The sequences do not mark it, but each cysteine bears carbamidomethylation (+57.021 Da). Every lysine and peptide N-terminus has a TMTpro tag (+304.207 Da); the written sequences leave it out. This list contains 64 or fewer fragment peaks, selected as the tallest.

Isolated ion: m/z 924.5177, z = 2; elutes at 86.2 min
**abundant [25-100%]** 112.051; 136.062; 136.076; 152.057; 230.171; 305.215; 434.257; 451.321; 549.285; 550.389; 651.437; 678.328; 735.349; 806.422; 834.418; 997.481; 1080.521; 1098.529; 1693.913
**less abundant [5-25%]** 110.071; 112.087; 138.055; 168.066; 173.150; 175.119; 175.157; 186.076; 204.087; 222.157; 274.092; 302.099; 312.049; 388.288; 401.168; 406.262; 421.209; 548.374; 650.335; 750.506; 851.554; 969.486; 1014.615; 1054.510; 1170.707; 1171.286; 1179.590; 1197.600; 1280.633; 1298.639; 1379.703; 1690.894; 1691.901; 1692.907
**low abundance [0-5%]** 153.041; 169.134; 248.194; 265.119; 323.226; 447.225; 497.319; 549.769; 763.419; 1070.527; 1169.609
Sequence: EDEGVYTVTVK
Est. probability: 99%
Chemical formula: C70[13C]14H136N14[15N]4O27
Error: +1.9 ppm
Share of listed intensity explained: 64%
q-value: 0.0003
Protein: Myosin-binding protein C, cardiac-type (MYBPC3, Q14896)
Location: 744-754
Protein's organism: Homo sapiens
Order not shown by the fragments: none
Fragment annotation: 451.321 is y_1 | 834.418 is b_5 | 549.285 is b_2 | 651.437 is y_3 | 735.349 is b_4 | 806.422 is a_5 | 434.257 is b_1 | 997.481 is b_6 | 305.215 is whole tag | 550.389 is y_2 | 1098.529 is b_7 | 678.328 is b_3 | 136.076 is immonium Y | 1080.521 is b_7-18 | 750.506 is y_4 | 851.554 is y_5 | 1197.600 is b_8 | 1179.590 is b_8-18 | 1280.633 is b_9-18 | 650.335 is a_3 | 1298.639 is b_9 | 1014.615 is y_6 | 969.486 is a_6 | 406.262 is a_1 | 302.099 is int(DEG) | 1379.703 is b_10-18 | 421.209 is int(GVYT) | 1170.707 is y_8 | 401.168 is int(DEGV) | 1070.527 is a_7 | 265.119 is int(YT) | 1169.609 is a_8

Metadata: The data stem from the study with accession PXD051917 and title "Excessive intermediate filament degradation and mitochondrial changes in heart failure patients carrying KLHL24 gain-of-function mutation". Sampled organism(s): Homo sapiens. The protein sample was treated with trypsin for digestion. Instrument used: Orbitrap Exploris 480. Fragmentation used: HCD.